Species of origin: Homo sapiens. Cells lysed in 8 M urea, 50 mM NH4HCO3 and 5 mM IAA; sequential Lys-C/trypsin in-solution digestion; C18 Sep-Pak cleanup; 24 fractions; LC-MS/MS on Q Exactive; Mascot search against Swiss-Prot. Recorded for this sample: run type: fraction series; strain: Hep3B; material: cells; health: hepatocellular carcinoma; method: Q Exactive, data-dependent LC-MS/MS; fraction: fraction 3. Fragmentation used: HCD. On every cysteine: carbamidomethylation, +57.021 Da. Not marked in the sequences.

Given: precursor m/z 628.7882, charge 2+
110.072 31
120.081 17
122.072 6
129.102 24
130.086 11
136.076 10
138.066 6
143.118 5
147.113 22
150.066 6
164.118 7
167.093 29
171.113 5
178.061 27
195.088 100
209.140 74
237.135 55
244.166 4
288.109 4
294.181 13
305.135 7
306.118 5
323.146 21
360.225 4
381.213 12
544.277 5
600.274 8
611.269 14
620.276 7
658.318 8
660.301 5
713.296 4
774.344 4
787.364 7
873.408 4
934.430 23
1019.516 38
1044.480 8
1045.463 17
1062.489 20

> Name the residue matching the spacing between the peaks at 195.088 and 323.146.
With a residue mass of 128.059, glutamine (Q) matches the gap of 128.058.

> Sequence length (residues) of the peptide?
Its length is 10 residues.

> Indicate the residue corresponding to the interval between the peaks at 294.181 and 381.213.
Gap: 87.032 | Match: serine (S) | Residue mass: 87.032

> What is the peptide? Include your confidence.
GHQFENYSFK (confidence 99%)

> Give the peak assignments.
110.072 [imm(H)]; 120.081 [imm(F)]; 129.102 [y(1)-H2O+]; 130.086 [y(1)-NH3+]; 136.076 [imm(Y)]; 147.113 [y(1)+]; 167.093 [a(2)+]; 195.088 [b(2)+]; 294.181 [y(2)+]; 305.135 [b(3)-H2O+]; 306.118 [b(3)-NH3+]; 323.146 [b(3)+]; 381.213 [y(3)+]; 544.277 [y(4)+]; 600.274 [y(9)++]; 620.276 [p-NH3++]; 658.318 [y(5)+]; 713.296 [b(6)+]; 787.364 [y(6)+]; 934.430 [y(7)+]; 1044.480 [y(8)-H2O+]; 1045.463 [y(8)-NH3+]; 1062.489 [y(8)+]